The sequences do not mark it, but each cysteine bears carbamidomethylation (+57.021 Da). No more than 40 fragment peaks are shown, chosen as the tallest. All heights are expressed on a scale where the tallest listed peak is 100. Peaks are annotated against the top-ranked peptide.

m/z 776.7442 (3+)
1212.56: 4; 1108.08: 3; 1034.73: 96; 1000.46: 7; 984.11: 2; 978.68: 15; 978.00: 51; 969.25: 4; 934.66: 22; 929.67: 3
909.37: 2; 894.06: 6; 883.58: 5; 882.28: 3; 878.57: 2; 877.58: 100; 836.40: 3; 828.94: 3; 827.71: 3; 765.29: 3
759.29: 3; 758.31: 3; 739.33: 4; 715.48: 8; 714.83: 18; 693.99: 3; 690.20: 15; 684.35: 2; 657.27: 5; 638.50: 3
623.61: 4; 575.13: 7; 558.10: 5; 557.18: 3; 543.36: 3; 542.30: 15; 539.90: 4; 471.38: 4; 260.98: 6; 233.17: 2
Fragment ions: 542.30 y5, 657.27 y6, 714.83 y12++, 828.94 y14++, 877.58 y15++, 934.66 y16++, 690.20 y18+++, 1108.08 y19++, 575.13 b5, 715.48 b12++, 836.40 b14++, 894.06 b15++, 929.67 b16++, 557.18 b5-H2O, 558.10 b5-NH3, 233.17 a2, 759.29 a7, 978.00 y17++ or b17++, 1034.73 b18++ or y18++, 543.36 y5 M+1
Candidate: LFLSNPDLPERFEIDAPLNK
How sure: 99%
Molecular formula: C107H166N26O32
Calculated monoisotopic mass: 2327.2161 Da
Precursor mass error: -2.3 ppm
Intensity explained: 82%
Cleavages seen: 10 of 19
From protein: Putative 12-oxophytodienoate reductase 11 (OPR11, B9FSC8)

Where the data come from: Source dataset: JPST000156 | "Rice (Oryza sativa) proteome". The sample was prepared from Oryza sativa. The sample: material: undifferentiated cultured cells; extract: tryptic digest; fraction: IEF fraction 1. Proteolysis was carried out with trypsin. MS/MS acquired on LTQ Orbitrap. Low-resolution MS/MS; allow 0.5 m/z on fragment masses.